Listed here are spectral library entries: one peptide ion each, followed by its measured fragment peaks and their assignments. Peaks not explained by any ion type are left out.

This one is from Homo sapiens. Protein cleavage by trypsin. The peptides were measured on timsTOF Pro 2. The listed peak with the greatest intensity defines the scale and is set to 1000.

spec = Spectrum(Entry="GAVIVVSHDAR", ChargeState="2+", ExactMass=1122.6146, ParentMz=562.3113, peak_mz=[498.236, 585.270, 684.341, 766.386, 783.409, 878.473, 896.492, 949.509, 995.561], h=[69, 442, 798, 155, 1000, 89, 567, 52, 72], ann=["y4", "y5", "y6", "y7-NH3", "y7", "b9", "y8", "b10", "y9"])
Est. probability: 0.99

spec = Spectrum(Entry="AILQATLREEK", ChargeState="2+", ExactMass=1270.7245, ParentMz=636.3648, peak_mz=[479.246, 487.764, 544.306, 674.388, 775.425, 846.459, 957.508, 974.517, 996.597, 1070.582, 1087.605, 1125.630, 1271.719], h=[45, 52, 67, 94, 415, 803, 197, 367, 60, 82, 407, 50, 1000], ann=["y8-NH3++", "y8++", "y9++", "y5", "y6", "y7", "y8-NH3", "y8", "b9", "y9-NH3", "y9", "b10", "prec"])
Est. probability: 0.99

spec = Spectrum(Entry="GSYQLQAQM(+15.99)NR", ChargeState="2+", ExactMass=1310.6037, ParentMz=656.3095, peak_mz=[430.204, 436.180, 494.236, 564.264, 571.291, 619.278, 635.295, 731.340, 746.317, 763.347, 876.434, 1004.486], h=[89, 288, 96, 284, 122, 166, 1000, 129, 155, 814, 804, 205], ann=["y7-NH3++", "b4", "y8-NH3++", "y4", "y5-CH4SO", "y10-NH3++", "y5", "b7-NH3", "y6-NH3", "y6", "b8", "y8"])
Est. probability: 0.99